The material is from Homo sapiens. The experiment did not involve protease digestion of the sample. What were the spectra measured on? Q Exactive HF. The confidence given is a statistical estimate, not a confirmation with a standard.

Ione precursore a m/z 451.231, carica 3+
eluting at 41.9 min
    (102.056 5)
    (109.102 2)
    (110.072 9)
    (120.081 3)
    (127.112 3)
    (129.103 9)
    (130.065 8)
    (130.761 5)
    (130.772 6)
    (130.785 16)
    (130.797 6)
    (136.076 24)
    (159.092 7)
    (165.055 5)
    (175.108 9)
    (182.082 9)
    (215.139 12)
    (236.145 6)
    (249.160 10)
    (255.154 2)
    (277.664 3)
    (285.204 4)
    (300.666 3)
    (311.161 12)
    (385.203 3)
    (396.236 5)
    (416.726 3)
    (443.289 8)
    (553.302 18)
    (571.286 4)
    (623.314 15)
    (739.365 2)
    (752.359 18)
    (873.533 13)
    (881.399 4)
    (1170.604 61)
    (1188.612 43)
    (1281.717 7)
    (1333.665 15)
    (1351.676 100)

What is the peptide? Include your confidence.
RKWEEGRIDY (confidence 0.99)

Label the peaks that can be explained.
102.056 -> imm. E | 136.076 -> imm. Y | 159.092 -> imm. W | 182.082 -> y1 | 236.145 -> b3++ | 285.204 -> b2 | 300.666 -> b4++ | 443.289 -> a3 | 623.314 -> y5 | 752.359 -> y6 | 881.399 -> y7 | 1170.604 -> b9 | 1351.676 -> parent

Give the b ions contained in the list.
b2, b3, b4 and b9.